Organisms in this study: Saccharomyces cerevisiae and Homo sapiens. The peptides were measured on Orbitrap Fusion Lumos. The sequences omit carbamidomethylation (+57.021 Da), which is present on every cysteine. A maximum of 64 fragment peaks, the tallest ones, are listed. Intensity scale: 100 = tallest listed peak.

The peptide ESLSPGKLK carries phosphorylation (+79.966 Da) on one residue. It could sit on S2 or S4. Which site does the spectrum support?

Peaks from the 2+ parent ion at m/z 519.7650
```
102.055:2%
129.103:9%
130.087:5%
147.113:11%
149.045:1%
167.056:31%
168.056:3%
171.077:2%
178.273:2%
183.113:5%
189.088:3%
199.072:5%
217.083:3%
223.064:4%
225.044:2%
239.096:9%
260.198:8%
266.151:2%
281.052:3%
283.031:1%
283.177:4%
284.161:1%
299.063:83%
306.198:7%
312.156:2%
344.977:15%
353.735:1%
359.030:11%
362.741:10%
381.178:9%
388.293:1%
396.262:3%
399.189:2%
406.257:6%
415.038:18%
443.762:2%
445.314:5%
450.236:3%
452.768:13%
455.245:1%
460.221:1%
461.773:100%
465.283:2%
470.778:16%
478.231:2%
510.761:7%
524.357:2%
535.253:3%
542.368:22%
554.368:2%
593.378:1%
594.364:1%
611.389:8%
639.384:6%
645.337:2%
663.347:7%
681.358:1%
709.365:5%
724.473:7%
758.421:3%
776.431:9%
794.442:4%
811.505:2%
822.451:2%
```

The site of modification is S4; the peptide is ESLS(+79.97)PGKLK. The observation of b2+ at 217.083, y6+ at 709.365 and y7+ at 822.451 is consistent with S4 and inconsistent with S2.

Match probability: 0.99
Identified fragments:
102.055 a1+
129.103 y1-H2O+
130.087 y1-NH3+
147.113 y1+
189.088 a2+
199.072 b2-H2O+
217.083 b2+
260.198 y2+
283.177 internal PGK
306.198 y6-H3PO4++
312.156 b3-H2O+
362.741 y7-H3PO4++
388.293 y3+
396.262 internal PGKL
399.189 b4-H3PO4+
406.257 y8-H3PO4++
445.314 y4+
455.245 y8++
470.778 precursor-H3PO4++
510.761 precursor-H2O++
542.368 y5+
611.389 y6-H3PO4+
681.358 b7-H3PO4+
709.365 y6+
724.473 y7-H3PO4+
794.442 b8-H3PO4+
811.505 y8-H3PO4+
822.451 y7+